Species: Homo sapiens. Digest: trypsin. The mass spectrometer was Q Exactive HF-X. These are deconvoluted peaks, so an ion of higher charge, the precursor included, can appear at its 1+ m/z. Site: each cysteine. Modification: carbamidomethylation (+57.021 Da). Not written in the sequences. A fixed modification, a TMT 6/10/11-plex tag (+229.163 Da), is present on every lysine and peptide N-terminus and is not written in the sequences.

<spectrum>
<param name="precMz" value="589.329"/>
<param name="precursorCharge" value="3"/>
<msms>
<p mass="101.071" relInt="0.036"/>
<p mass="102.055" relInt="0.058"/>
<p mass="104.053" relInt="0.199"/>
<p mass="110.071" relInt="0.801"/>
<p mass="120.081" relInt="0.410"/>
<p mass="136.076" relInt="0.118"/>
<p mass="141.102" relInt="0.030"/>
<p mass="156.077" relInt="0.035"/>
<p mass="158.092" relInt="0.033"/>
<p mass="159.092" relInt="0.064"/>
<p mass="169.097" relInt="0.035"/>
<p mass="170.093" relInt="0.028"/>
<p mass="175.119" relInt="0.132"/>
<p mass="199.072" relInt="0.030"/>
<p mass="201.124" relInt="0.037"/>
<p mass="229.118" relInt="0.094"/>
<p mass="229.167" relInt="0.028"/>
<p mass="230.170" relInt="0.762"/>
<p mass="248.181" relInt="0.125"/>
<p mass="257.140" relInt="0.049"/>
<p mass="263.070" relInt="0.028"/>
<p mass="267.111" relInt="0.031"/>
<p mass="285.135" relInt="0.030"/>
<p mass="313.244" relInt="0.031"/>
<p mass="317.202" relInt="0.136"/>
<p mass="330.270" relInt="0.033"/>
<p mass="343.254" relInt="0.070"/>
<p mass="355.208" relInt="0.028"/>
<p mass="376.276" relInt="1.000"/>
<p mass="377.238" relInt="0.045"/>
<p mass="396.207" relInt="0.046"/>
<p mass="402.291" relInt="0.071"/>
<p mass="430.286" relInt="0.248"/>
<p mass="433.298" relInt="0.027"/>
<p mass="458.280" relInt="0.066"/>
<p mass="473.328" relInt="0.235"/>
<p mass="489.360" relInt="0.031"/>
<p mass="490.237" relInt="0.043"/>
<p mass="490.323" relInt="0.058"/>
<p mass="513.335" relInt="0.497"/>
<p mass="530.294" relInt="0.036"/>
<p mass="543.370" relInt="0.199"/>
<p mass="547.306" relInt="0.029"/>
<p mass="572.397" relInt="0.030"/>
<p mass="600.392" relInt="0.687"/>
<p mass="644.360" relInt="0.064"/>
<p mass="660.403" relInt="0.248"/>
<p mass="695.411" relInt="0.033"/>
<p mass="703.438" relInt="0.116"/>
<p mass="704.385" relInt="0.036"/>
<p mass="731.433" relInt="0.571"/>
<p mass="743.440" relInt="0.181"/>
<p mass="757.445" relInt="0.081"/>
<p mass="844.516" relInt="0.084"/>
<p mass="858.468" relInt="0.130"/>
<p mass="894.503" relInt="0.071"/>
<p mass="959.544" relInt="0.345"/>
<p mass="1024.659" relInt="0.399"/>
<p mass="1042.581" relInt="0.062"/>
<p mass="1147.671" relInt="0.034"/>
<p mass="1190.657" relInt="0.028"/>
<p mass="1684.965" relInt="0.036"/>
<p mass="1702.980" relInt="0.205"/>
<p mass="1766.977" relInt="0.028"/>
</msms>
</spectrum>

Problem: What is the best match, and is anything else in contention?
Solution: SIIGMIDM[Oxidation]FHK 0.99

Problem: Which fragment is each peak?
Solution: 104.053 imm. M, 110.071 imm. H, 120.081 imm. F, 201.124 int ID-CO, 229.118 int ID, 230.170 cleaved tag, 257.140 int FH-CO, 263.070 int DM[Oxidation], 285.135 int FH, 317.202 b1, 376.276 y1, 402.291 a2, 430.286 b2, 513.335 y2, 543.370 b3, 572.397 a4, 600.392 b4, 660.403 y3, 703.438 a5, 731.433 b5, 743.440 y4-CH4SO, 844.516 b6, 858.468 y5-CH4SO, 959.544 b7, 1042.581 b8-CH4SO